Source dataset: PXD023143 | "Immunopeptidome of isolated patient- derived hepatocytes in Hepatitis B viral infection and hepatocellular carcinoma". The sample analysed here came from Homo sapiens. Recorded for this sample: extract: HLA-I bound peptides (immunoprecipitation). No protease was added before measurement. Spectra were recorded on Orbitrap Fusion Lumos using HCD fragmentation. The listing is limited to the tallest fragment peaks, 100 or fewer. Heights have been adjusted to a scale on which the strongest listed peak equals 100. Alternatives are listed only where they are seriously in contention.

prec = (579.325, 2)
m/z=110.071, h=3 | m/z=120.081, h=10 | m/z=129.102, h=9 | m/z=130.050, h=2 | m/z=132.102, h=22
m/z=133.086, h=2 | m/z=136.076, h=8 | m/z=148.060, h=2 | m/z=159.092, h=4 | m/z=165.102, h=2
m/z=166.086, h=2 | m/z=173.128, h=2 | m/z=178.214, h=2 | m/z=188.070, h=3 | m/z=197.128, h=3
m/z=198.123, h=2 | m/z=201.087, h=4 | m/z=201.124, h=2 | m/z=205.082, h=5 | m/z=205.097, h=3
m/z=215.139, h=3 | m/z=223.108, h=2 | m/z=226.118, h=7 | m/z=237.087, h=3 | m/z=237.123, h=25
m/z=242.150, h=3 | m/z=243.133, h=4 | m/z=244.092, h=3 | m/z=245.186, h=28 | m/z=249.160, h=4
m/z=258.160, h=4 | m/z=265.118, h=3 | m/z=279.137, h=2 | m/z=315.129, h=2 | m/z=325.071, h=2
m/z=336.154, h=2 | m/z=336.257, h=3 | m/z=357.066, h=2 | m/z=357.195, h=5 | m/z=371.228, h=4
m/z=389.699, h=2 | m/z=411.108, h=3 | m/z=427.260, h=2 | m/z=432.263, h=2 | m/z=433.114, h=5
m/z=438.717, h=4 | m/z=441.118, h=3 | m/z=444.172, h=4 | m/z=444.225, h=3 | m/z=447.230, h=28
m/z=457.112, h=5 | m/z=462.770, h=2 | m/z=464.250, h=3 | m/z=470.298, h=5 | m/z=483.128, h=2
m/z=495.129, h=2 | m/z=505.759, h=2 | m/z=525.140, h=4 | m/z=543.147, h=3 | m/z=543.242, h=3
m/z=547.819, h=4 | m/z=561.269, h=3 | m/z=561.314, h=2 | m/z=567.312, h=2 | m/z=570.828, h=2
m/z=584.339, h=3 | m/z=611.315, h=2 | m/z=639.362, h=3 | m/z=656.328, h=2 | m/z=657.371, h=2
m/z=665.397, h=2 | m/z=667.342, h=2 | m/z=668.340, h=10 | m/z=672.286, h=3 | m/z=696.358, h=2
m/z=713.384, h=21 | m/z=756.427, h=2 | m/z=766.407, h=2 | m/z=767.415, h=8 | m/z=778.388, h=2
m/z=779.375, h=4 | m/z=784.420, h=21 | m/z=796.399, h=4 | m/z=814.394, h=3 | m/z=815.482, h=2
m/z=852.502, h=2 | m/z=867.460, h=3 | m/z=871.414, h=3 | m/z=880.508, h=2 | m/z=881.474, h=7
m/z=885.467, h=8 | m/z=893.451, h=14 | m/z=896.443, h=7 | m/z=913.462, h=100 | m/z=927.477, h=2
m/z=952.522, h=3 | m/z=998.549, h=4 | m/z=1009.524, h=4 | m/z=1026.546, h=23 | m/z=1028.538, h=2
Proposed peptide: KLEVNEAELL
Chance of being right: 99%
Also possible: n/a
Elemental formula: C51H88N12O18; Theoretical neutral mass: 1156.6340 Da; Intensity explained: 48%; Cleavages seen: 7 of 9; Protein: Caveolae-associated protein 1 (CAVIN1, Q6NZI2); Protein positions: 137-146; Protein's organism: Homo sapiens; Measured neutral mass: 1156.635 Da
Identified fragments: 132.102: y1; 245.186: y2; 371.228: b3; 470.298: b4; 584.339: b5; 713.384: b6; 357.195: b6++; 784.420: b7; 913.462: b8; 1026.546: b9; 567.312: b5-NH3; 696.358: b6-NH3; 766.407: b7-H2O; 896.443: b8-NH3; 1009.524: b9-NH3; 756.427: a7; 885.467: a8; 998.549: a9; 201.087: internal EA; 215.139: internal LE-CO; 243.133: internal LE; 244.092: internal NE; 315.129: internal NEA; 444.172: internal NEAE